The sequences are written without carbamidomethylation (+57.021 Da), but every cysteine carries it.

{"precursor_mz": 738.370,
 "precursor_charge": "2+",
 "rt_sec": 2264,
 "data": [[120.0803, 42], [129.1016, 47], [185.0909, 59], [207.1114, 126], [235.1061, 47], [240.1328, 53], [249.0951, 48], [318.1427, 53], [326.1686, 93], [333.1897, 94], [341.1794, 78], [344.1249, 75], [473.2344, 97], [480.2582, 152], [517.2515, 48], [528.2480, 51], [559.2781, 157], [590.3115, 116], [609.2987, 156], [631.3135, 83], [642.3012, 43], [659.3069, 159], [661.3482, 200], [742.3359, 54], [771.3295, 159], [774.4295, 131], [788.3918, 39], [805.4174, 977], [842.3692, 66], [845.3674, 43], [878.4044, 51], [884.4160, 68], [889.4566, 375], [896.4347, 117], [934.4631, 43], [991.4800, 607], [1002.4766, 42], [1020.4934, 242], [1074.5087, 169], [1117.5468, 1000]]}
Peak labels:
* 590.31 = y5+
* 661.35 = y6+
* 774.43 = y7+
* 889.46 = y8+
* 1020.49 = y9+
* 1117.55 = y10+
* 559.28 = y10++
* 1002.48 = y9-H2O+
* 240.13 = b3-H2O+
* 341.18 = b4-H2O+
* 129.10 = a2+
* 344.12 = PMD internal
* 528.25 = PMDIA internal
What it could be:
1) GVTTPMDIANEISK | 0.90
Modifications: none
Calculated monoisotopic mass: 1474.7337 Da
Explained intensity: 41%
Bonds covered: 6 of 13
Observed mass: 1474.725 Da
Order not fixed by the main ion series: G1-T4, N10-K14
Likely also present: SFTM(+15.99)GEPVEFWK (2+), giving b2+ 235.11, y2+ 333.19, y3+ 480.26, y4+ 609.30, y6+ 805.42, y7+ 934.46, y8+ 991.48

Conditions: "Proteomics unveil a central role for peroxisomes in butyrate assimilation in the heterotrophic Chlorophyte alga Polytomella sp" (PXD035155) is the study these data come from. The sample is from Polytomella sp. SAG 198.80. Recorded for this sample: strain: SAG 198.80; material: cells; medium: HAP medium with acetate (1 gC/L); time: exponential growth phase. The proteins had been digested by trypsin. Data acquired on Q Exactive HF.